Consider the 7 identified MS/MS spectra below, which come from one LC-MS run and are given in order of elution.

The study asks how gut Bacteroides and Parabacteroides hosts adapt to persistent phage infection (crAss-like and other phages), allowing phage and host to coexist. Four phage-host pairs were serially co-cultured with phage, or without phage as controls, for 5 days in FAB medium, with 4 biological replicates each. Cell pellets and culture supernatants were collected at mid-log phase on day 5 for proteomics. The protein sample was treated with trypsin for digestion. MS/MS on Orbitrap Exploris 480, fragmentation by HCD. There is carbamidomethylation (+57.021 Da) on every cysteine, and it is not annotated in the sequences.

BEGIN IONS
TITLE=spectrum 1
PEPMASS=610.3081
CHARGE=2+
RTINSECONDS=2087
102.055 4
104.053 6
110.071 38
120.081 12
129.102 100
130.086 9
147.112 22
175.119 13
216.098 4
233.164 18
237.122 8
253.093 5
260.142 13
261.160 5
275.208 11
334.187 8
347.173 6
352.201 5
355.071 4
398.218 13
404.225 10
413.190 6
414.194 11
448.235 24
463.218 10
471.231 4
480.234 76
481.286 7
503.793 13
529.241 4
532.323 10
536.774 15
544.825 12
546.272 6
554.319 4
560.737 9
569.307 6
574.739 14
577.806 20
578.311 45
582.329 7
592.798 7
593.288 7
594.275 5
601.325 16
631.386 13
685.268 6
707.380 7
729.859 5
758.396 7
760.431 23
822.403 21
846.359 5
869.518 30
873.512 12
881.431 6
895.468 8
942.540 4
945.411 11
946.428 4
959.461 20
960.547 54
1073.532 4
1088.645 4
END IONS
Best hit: FLHDEM(+15.99)GVKK, probability 0.99
PTMs: oxidation on M6 | Intensity explained: 53% | Observed mass: 1218.602 Da | Order taken from the database: E5-V8
Labelled peaks:
ion	m/z
y1	147.112
y2	275.208
y6	707.380
y7	822.403
y8	959.461
y8^2	480.234
y9^2	536.774
b2	261.160
b3	398.218
b8	945.411
y1-H2O	129.102
y1-NH3	130.086
y8-CH4SO	895.468
y8-CH4SO^2	448.235
y8-H2O^2	471.231
a2	233.164
p-CH4SO^2	578.311
imm. E	102.055
imm. M	104.053
imm. H	110.071
imm. F	120.081
Probably mixed in: MKSIEVKGTAR (2+), giving y1 175.119, b2 260.142, b3 347.173, y4 404.225, y5 532.323, y6 631.386, y7 760.431, y8 873.512, y9 960.547, y10 1088.645

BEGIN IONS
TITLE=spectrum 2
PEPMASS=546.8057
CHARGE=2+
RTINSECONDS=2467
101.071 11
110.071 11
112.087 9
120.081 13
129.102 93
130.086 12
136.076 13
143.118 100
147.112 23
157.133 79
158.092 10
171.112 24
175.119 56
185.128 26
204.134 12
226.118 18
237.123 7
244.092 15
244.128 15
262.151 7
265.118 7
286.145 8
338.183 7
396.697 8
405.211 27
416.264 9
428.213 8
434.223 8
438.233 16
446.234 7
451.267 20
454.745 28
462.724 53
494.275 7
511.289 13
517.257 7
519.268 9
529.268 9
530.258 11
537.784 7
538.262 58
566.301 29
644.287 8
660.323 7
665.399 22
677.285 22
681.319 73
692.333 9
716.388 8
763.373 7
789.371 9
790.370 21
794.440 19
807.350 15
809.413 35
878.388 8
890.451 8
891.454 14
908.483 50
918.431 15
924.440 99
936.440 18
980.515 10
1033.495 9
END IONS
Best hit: ALNEVKSFGK, probability 0.99
PTMs: none | Intensity explained: 31% | Observed mass: 1091.597 Da | Order taken from the database: V5-K6, S7-F8
Labelled peaks:
ion	m/z
y1	147.112
y2	204.134
y4	438.233
y6	665.399
y7	794.440
y8	908.483
y8^2	454.745
y9^2	511.289
b2	185.128
b4	428.213
y1-H2O	129.102
y1-NH3	130.086
y8-NH3	891.454
y8-NH3^2	446.234
a2	157.133
imm. F	120.081
Probably mixed in: RFEDELQR (2+), giving y1 175.119, y3 416.264, b5 677.285, y6 789.371, b6 790.370, b7 918.431, y7 936.440

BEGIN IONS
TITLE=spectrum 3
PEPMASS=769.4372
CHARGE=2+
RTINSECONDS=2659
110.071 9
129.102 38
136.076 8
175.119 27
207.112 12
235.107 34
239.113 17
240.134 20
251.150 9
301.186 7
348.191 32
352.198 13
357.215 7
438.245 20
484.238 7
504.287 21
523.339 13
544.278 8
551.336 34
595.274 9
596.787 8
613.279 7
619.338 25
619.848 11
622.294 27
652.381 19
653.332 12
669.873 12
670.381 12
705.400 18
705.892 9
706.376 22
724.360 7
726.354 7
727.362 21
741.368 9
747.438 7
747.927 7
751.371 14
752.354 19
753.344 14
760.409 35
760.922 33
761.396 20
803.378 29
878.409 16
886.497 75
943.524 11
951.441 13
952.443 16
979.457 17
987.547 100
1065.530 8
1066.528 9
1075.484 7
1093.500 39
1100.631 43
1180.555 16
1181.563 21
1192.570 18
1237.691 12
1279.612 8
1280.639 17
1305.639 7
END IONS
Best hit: KATHITPVATLTER, probability 0.99
PTMs: none | Intensity explained: 39% | Observed mass: 1536.860 Da | Order taken from the database: P7-A9, T10-E13
Labelled peaks:
ion	m/z
y1	175.119
y5	619.338
y8	886.497
y9	987.547
y10	1100.631
y11	1237.691
y12^2	669.873
y13^2	705.400
b3	301.186
b4	438.245
b5	551.336
b6	652.381
a5	523.339
p-NH3^2	760.922
internal THI	352.198
imm. H	110.071
y12^2 13C	670.381

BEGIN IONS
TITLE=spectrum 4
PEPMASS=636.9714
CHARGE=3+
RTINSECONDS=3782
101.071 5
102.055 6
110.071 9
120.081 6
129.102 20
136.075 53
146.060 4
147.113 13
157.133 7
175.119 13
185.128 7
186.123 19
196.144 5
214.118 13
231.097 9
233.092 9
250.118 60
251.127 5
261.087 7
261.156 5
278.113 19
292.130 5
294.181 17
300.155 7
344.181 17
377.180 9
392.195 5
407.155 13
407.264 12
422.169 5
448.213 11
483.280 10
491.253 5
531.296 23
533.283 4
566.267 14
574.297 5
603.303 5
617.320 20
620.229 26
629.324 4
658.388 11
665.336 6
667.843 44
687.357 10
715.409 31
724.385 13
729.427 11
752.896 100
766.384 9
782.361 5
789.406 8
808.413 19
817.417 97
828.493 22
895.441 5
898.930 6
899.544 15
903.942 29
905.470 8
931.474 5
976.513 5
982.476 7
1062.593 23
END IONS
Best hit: IADFLHCSAQTVYNNR, probability 0.90
PTMs: only the fixed ones | Intensity explained: 14% | Observed mass: 1907.892 Da | Order taken from the database: I1-A2, F4-Q10, Y13-N15
Labelled peaks:
ion	m/z
y1	175.119
y4	566.267
y5	665.336
y6	766.384
b2	185.128
b3	300.155
a2	157.133
imm. Q	101.071
imm. H	110.071
imm. F	120.081
imm. Y	136.075

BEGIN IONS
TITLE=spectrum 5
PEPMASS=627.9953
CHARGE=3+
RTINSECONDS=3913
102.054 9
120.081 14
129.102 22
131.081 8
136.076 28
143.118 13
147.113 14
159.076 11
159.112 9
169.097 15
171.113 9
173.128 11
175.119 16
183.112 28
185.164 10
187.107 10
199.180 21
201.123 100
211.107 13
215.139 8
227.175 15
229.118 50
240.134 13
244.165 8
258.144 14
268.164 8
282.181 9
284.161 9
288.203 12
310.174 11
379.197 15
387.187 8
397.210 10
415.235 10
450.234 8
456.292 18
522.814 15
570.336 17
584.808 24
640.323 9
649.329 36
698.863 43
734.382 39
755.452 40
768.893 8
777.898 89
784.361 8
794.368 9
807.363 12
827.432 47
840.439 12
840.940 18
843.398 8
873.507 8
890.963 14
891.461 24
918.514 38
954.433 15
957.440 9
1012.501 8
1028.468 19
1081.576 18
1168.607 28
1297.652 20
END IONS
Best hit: EVVSAVESYYGKNPIAR, probability 0.99
PTMs: none | Intensity explained: 68% | Observed mass: 1880.964 Da | Order taken from the database: E1-V2, G11-K12, P14-A16
Labelled peaks:
ion	m/z
y1	175.119
y4	456.292
y5	570.336
y7	755.452
y8	918.514
y9	1081.576
y10	1168.607
y10^2	584.808
y11	1297.652
y11^2	649.329
y12^2	698.863
y13^2	734.382
y14^2	777.898
y15^2	827.432
b2	229.118
y11-H2O^2	640.323
y14-H2O^2	768.893
b2-H2O	211.107
b3-H2O	310.174
b4-H2O	397.210
a1	102.054
a2	201.123
internal SA-CO	131.081
internal AV-CO	143.118
internal SA	159.076
internal VS-CO	159.112
internal VS-H2O	169.097
internal AV	171.113
internal VS	187.107
internal VSA-H2O	240.134
internal VSA	258.144
internal PIA	282.181
internal SAVE	387.187
imm. Y	136.076

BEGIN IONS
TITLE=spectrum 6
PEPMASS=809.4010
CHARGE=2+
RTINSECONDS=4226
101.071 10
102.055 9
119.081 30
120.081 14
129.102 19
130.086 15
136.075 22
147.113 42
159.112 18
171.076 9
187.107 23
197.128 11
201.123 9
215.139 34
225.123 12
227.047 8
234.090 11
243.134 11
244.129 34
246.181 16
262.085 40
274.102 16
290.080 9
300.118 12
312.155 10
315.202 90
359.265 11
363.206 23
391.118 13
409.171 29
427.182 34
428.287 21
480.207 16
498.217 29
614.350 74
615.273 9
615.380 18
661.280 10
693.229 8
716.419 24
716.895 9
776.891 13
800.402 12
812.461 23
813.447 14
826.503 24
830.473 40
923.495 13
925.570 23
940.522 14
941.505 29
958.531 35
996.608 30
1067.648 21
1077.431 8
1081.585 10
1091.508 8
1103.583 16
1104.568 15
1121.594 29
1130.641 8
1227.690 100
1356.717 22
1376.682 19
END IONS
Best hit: TCECAAVDAVIIPAK, probability 0.99
PTMs: only the fixed ones | Intensity explained: 29% | Observed mass: 1616.787 Da | Order taken from the database: T1-C2, E3-C4, D8-V10, P13-A14
Labelled peaks:
ion	m/z
y1	147.113
y3	315.202
y4	428.287
y8	826.503
y9	925.570
y10	996.608
y11	1067.648
y13	1356.717
b2	262.085
b6	693.229
b10	1077.431
y1-H2O	129.102
y1-NH3	130.086
y2-NH3	201.123
a2	234.090
p-H2O^2	800.402
imm. E	102.055

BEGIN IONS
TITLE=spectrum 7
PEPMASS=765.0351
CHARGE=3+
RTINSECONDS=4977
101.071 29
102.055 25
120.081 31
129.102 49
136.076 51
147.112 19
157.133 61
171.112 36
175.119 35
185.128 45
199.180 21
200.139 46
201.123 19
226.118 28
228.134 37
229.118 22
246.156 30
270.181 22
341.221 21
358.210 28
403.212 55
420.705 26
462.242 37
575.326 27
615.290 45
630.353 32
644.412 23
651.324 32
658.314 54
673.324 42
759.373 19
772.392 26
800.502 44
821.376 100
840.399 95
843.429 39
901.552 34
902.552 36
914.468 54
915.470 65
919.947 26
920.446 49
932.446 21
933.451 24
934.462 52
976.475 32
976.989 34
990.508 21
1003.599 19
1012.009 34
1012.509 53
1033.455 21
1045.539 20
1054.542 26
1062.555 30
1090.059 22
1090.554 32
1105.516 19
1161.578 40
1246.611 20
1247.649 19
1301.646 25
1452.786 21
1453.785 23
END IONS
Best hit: VETNGGAFEQVNLLYGENPNK, probability 0.90
PTMs: none | Intensity explained: 24% | Observed mass: 2292.083 Da | Order taken from the database: V1-E2, T3-Q10, N12-L13, G16-N18, P19-N20
Labelled peaks:
ion	m/z
y1	147.112
y3	358.210
y6	658.314
y7	821.376
y8	934.462
y10	1161.578
b2	229.118
b10	1033.455
y1-H2O	129.102
a2	201.123
imm. Q	101.071
imm. E	102.055
imm. F	120.081
imm. Y	136.076
Probably mixed in: VDSYGSMVPINNVAAVNTPDAR (3+), giving y1 175.119, y2 246.156, y6 673.324, y7 772.392, y8 843.429, y9 914.468